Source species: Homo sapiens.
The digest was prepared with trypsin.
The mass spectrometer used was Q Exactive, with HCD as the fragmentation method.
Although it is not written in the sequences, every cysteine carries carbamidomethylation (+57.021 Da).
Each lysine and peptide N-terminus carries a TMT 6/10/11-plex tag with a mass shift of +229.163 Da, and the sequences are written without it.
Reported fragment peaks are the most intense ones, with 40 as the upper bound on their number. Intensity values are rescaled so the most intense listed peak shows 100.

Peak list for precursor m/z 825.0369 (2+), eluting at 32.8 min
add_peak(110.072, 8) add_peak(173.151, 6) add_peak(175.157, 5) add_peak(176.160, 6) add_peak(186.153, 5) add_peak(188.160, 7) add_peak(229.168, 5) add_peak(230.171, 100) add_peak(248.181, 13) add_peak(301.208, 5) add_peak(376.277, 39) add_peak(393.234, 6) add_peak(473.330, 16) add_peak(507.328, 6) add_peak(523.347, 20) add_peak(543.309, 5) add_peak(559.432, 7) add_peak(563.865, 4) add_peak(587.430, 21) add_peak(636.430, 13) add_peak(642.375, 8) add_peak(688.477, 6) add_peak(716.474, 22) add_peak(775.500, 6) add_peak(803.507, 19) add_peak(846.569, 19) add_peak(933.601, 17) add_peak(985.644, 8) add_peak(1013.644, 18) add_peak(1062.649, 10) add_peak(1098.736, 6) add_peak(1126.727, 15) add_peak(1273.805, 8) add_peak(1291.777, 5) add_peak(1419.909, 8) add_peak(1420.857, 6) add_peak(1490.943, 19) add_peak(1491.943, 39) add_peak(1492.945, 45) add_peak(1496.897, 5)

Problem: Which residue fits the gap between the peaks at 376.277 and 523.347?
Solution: A gap of 147.070 fits phenylalanine (F), residue mass 147.068.

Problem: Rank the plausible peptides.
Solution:
- KESPLLFK - 99%

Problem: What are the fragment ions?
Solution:
230.171 → tag ion
376.277 → y1
507.328 → b5²⁺
523.347 → y2
559.432 → a1
563.865 → b6²⁺
587.430 → b1
636.430 → y3
688.477 → a2
716.474 → b2
803.507 → b3
846.569 → y5
933.601 → y6
985.644 → a5
1013.644 → b5
1062.649 → y7
1098.736 → a6
1126.727 → b6
1273.805 → b7